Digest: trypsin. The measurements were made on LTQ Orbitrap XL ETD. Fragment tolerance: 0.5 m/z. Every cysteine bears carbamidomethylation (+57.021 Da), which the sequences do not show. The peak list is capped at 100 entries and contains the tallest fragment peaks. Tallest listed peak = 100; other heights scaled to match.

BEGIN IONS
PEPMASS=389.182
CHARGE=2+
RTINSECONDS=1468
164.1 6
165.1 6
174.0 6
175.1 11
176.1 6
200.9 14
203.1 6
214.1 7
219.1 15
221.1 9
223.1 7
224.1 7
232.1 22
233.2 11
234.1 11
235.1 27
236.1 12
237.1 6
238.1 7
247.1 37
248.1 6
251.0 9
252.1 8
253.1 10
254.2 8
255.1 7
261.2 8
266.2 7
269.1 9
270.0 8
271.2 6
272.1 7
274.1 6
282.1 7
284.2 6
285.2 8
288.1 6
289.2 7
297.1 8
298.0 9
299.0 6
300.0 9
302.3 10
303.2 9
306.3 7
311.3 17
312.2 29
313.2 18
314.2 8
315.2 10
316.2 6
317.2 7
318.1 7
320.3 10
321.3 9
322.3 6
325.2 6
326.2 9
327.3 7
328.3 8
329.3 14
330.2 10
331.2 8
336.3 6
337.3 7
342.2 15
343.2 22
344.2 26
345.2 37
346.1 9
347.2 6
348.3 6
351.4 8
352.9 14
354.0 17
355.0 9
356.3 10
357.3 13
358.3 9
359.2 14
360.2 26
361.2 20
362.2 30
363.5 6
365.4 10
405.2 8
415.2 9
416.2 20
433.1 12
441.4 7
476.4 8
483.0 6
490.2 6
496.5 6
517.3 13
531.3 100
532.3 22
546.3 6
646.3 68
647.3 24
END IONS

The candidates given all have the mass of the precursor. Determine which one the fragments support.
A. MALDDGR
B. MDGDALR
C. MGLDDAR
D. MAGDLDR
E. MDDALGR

(E)

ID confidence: 0.99
Fragment annotation: y1 at 175.1 | y2-H2O at 214.1 | a2 at 219.1 | y2 at 232.1 | b2 at 247.1 | y3 at 345.2 | b3 at 362.2 | b4-H2O at 415.2 | y4 at 416.2 | b4 at 433.1 | y5 at 531.3 | y5 iso1 at 532.3 | b5 at 546.3 | y6 at 646.3 | y6 iso1 at 647.3